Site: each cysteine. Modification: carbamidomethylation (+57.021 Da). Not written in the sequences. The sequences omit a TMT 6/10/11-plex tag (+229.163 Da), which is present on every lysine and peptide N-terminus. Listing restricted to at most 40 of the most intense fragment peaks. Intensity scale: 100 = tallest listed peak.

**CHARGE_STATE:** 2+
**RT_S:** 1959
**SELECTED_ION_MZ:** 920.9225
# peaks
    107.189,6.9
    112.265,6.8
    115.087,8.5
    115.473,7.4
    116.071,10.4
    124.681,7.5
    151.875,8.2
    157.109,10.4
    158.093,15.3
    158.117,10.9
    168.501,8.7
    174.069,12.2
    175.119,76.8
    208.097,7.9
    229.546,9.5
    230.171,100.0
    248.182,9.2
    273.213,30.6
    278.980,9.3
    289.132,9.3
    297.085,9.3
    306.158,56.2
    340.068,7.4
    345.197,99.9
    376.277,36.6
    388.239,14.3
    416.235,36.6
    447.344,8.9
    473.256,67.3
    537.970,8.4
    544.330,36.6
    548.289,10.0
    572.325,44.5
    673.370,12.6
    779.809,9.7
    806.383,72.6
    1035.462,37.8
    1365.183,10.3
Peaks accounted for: 175.12: y1 +R, 306.16: y2 +M, 548.29: y4 +LE, 806.38: y7 +GSN, 345.20: b1 +D, 416.24: b2 +A, 473.26: b3 +G, 572.33: b4 +V, 673.37: b5 +T, 1035.46: b8 +CSD, 157.11: y1-H2O, 158.09: y1-NH3, 289.13: y2-NH3, 388.24: a2, 544.33: a4, 230.17: intact tag
Proposed peptide: DAGVTCSDGSNLEMR
Match confidence: 0.99
Precursor error: +0.6 ppm
Matched intensity: 74%
Backbone bonds with an ion: 9 of 14
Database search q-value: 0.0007
Protein match: Scavenger receptor cysteine-rich type 1 protein M130 (Cd163, Q2VLH6)
Protein positions: 144-158
Species: Mus musculus
Order taken from the database: C6-D8, G9-N11, L12-E13

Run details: Species of origin: Mus musculus. Sample conditions: strain: C57BL/6 background; material: tibialis anterior muscle; health: mixed: healthy and Duchenne muscular dystrophy models; multiplexed genotypes: wild type, mdx, mdx52 (3 mice each); fraction: IEF fraction 07. The protease here was trypsin. MS/MS on Q Exactive, fragmentation by HCD.